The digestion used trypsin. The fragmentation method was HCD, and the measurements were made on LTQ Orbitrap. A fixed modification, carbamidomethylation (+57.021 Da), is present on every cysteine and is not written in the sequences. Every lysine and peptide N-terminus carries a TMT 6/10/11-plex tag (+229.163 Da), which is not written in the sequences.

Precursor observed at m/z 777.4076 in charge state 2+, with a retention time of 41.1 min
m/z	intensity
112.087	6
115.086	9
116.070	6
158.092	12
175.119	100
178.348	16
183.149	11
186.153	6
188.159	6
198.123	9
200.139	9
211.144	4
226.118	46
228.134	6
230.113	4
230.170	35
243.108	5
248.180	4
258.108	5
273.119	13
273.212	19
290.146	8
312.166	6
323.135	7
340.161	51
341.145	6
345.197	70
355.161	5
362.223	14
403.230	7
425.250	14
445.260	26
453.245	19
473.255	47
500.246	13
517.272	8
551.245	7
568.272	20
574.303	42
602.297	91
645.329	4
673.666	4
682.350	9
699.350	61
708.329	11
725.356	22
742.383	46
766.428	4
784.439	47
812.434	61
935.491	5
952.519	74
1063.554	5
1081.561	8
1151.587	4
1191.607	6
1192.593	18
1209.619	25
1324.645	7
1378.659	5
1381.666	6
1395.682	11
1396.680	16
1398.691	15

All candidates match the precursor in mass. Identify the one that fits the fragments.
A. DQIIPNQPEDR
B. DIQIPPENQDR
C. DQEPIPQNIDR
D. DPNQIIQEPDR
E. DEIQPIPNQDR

C, i.e. DQEPIPQNIDR. Count of matched b and y ions: 6 for A, 4 for B, 15 for C, 4 for D and 6 for E.

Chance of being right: 0.99
Labelled peaks: R-NH3 immonium (112.087) | y1-NH3 (158.092) | y1 (175.119) | int(PI-CO) (183.149) | int(PQ-CO) (198.123) | int(NI-CO) (200.139) | int(PI) (211.144) | int(PQ) (226.118) | int(NI) (228.134) | int(QE-CO) (230.113) | cleaved tag (230.170) | int(QN) (243.108) | int(QE) (258.108) | y2-NH3 (273.119) | y2 (290.146) | int(PQN) (340.161) | b1 (345.197) | int(QEP) (355.161) | y3 (403.230) | a2 (445.260) | int(IPQN) (453.245) | b2 (473.255) | y4-NH3 (500.246) | y4 (517.272) | int(PQNID) (568.272) | a3 (574.303) | b3 (602.297) | y5 (645.329) | b4 (699.350) | y6-NH3 (725.356) | y6 (742.383) | a5 (784.439) | b5 (812.434) | y8-NH3 (935.491) | y8 (952.519) | y9-H2O (1063.554) | y9 (1081.561) | b8 (1151.587) | y10-H2O (1191.607) | y10-NH3 (1192.593) | y10 (1209.619)